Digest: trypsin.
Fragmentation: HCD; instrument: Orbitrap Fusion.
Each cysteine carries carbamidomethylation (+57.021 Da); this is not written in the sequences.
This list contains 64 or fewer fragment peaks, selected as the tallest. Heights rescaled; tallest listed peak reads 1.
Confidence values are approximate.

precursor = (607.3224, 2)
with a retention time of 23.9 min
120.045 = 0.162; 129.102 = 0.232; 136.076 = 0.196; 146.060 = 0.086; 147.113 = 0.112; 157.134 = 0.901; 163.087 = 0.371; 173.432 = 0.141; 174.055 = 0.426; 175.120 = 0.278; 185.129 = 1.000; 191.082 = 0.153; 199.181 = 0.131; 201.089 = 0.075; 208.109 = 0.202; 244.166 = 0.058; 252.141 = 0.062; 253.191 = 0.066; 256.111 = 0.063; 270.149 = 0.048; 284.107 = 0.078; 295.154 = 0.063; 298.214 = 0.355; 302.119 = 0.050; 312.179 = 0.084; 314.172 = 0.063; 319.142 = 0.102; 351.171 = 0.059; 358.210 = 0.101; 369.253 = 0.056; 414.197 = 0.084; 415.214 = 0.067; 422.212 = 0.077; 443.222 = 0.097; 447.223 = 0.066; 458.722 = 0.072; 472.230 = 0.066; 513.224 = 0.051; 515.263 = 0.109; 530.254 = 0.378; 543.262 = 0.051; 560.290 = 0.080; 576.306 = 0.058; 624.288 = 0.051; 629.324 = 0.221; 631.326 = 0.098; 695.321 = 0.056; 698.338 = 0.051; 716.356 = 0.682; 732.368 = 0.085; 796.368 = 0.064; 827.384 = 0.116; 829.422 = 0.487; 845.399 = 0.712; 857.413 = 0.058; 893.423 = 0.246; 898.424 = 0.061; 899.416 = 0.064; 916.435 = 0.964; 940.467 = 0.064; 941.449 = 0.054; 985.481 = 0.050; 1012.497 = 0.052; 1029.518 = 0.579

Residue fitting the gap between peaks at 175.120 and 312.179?
Peak-to-peak difference 137.059; matches histidine (H), residue mass 137.059.

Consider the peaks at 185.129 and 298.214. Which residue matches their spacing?
Between the peaks lies a gap of 113.085, matching leucine or isoleucine (L/I), for which the residue mass is 113.084.

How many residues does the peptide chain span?
Its length is 11 residues.

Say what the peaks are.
{"157.13": "a2", "175.12": "y1", "185.13": "b2", "201.09": "int(AE)", "295.15": "y2-NH3", "298.21": "b3", "312.18": "y2", "314.17": "int(LAE)", "369.25": "b4", "414.20": "y7-H2O²⁺", "443.22": "y3", "458.72": "y8²⁺", "513.22": "y4-NH3", "515.26": "y9²⁺", "530.25": "y4", "629.32": "y5", "698.34": "y6-H2O", "716.36": "y6", "827.38": "y7-H2O", "845.40": "y7", "898.42": "y8-H2O", "899.42": "y8-NH3", "916.44": "y8", "1012.50": "y9-NH3", "1029.52": "y9"}

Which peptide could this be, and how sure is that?
AILAESVSMHR (confidence 99%)

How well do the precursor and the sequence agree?
m/z calculated: 607.3215. Resulting error: +1.4 ppm.